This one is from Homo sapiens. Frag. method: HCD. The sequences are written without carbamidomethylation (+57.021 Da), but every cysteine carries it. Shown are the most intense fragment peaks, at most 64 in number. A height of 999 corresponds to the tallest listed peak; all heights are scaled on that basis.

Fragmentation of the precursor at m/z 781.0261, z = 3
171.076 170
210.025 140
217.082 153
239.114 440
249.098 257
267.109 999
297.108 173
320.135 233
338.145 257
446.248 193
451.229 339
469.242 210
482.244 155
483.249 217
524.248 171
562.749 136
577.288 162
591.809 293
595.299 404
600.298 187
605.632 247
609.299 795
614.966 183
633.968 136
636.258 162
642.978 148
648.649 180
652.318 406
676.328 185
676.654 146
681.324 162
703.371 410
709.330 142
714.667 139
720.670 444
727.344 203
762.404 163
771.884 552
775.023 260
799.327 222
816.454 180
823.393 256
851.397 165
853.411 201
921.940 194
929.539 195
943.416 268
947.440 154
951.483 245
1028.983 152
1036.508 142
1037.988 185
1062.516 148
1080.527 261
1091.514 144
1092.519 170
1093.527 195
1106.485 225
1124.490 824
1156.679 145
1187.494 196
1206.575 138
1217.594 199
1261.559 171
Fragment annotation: 297.108 = y2, 636.258 = y5, 799.327 = y6, 1124.490 = y9, 562.749 = y9^2, 1037.988 = y18^2, 267.109 = b2, 338.145 = b3, 451.229 = b4, 823.393 = b7, 1080.527 = b10, 1217.594 = b11, 609.299 = b11^2, 771.884 = b14^2, 853.411 = b15^2, 921.940 = b16^2, 1106.485 = y9-18, 1028.983 = y18-18^2, 249.098 = b2-18, 320.135 = b3-18, 1062.516 = b10-18, 600.298 = b11-18^2, 239.114 = a2, 775.023 = precursor-18^3, 217.082 = internal TD, 727.344 = internal PIDYHT
Best candidate: HEALKEN(deam)GVTHPIDYHTTDY, 0.99
Bonds covered: 10 of 19
Source protein: Synaptic vesicle membrane protein VAT-1 homolog (VAT1, Q99536)
Protein positions: 226-245
Species: Homo sapiens
Measured neutral mass: 2340.056 Da
Order not fixed by the main ion series: H1-E2, K5-N7, G8-T10, P12-D14, D19-Y20